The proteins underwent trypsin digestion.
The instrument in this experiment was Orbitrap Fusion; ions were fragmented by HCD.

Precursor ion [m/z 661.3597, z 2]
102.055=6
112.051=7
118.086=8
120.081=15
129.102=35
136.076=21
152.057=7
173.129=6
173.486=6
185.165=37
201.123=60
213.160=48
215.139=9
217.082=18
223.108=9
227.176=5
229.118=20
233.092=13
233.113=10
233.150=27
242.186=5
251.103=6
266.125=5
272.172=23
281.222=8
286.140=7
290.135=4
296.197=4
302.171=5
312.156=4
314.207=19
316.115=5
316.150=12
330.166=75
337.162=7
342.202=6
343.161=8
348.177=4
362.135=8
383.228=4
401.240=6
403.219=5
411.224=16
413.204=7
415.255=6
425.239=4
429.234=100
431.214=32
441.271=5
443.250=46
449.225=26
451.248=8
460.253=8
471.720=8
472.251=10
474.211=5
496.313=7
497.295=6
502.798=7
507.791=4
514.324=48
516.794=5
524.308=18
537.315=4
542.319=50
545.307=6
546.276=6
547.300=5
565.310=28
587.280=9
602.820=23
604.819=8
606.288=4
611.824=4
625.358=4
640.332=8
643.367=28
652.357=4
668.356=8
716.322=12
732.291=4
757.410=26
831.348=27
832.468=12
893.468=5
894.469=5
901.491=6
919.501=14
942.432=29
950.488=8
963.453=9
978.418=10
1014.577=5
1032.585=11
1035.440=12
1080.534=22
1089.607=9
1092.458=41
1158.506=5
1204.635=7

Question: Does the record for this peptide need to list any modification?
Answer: No.

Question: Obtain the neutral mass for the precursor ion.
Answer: Multiplying (m/z − 1.00728) by 2 gives a neutral mass of 1320.705 Da.

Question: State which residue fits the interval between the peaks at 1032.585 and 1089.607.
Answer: It works out to 57.022, which fits glycine (G) (residue mass 57.021).

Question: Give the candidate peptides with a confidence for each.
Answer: IKGEHPGLSIGDV
How sure: very strong

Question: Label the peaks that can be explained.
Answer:
565.310	b5
757.410	y8
602.820	b12++
1080.534	y11
411.224	b4-NH3
919.501	b9
832.468	b8
1032.585	b10
233.113	y2
1089.607	b11
460.253	b9++
118.086	y1
451.248	b9-H2O++
604.819	y12++
1204.635	b12
545.307	b11++
901.491	b9-H2O
102.055	immonium E
894.469	y9
547.300	b5-H2O
242.186	b2
1014.577	b10-H2O
516.794	b10++
403.219	y4
290.135	y3
652.357	precursor-H2O++
537.315	a5
507.791	b10-H2O++

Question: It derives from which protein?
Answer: High mobility group protein B1 (HMGB1, P09429), residues 113 to 125; the same sequence is also encoded elsewhere (other genes: 1).